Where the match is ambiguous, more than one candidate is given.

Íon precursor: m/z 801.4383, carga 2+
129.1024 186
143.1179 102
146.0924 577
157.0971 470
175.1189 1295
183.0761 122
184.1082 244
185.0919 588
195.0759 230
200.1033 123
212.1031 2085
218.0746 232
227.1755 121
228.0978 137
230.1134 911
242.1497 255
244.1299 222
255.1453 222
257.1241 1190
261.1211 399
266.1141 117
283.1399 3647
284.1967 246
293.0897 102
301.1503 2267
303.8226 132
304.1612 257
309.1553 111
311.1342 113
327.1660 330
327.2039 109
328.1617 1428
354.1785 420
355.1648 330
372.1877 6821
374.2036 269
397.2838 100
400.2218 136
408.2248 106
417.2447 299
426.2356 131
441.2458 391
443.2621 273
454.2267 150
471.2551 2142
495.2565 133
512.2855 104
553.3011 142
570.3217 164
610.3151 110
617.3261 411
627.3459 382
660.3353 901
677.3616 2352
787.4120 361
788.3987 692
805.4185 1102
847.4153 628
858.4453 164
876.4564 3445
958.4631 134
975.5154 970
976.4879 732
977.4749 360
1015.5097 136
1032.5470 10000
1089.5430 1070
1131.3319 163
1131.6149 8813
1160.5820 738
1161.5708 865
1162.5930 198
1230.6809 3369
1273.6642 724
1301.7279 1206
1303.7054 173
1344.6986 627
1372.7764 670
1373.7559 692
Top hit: [Carbamidomethyl]-ATAAVVGVAQPYLER
How sure: 55%
Next best: nothing close
Labelled peaks: y1 at 175.12; y2 at 304.16; y3 at 417.24; y5 at 677.36; y6 at 805.42; y7 at 876.46; y9 at 1032.55; y10 at 1131.61; y11 at 1230.68; y12 at 1301.73; b2 at 230.11; b3 at 301.15; b4 at 372.19; b5 at 471.26; b6 at 570.32; b7 at 627.35; y3-NH3 at 400.22; y5-NH3 at 660.34; y6-H2O at 787.41; y6-NH3 at 788.40; y7-H2O at 858.45; b2-H2O at 212.10; b3-H2O at 283.14; b4-H2O at 354.18; a5 at 443.26; internal-VG-CO at 129.10; internal-VG at 157.10; internal-AQ at 200.10; internal-AAV at 242.15; internal-TAA at 244.13; internal-PY at 261.12; internal-AVVG at 327.20

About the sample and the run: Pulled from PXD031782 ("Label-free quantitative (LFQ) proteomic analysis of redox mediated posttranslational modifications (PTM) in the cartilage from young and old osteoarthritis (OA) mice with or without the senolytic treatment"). The biological source of the sample is Mus musculus. Conditions of this sample: strain: C57BL/6; material: knee joint cartilage; health: osteoarthritis (anterior cruciate ligament transection). enzyme=trypsin. Run on Q Exactive HF.